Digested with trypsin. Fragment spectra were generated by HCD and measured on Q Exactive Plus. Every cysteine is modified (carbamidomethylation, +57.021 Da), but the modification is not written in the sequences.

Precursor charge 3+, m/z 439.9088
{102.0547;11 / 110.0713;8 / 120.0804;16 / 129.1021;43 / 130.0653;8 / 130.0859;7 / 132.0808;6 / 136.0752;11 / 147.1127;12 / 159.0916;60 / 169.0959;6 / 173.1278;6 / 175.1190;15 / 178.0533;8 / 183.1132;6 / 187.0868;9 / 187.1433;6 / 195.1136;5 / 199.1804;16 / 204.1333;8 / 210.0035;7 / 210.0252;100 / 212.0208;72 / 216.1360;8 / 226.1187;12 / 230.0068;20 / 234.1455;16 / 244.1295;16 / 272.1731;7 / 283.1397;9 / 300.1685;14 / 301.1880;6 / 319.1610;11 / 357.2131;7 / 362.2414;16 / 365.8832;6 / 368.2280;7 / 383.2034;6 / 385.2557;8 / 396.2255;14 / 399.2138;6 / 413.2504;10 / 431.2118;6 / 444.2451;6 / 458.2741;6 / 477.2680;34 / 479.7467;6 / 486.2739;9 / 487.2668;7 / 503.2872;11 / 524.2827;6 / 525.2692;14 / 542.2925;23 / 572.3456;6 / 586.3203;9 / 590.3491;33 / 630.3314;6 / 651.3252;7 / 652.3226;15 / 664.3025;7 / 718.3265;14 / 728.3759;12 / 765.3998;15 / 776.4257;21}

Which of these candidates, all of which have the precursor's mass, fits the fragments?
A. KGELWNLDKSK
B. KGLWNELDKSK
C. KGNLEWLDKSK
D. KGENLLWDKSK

The answer is KGNLEWLDKSK, option C. Counting the matched b and y ions gives 7 for A, 8 for B, 11 for C and 7 for D.

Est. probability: 0.99
Annotated peaks: 102.0547 = Imm-E, 129.1021 = y1-18, 130.0859 = y1-17, 147.1127 = y1, 159.0916 = Imm-W, 169.0959 = b2-17, 216.1360 = y2-18, 234.1455 = y2, 272.1731 = a3, 283.1397 = b3-17, 300.1685 = b3, 357.2131 = int LDK, 362.2414 = y3, 385.2557 = a4, 396.2255 = b4-17, 413.2504 = b4, 444.2451 = int LDKS, 477.2680 = y4, 524.2827 = b5-18, 525.2692 = b5-17, 542.2925 = b5, 572.3456 = y5-18, 586.3203 = b10^2+, 590.3491 = y5, 728.3759 = b6, 776.4257 = y6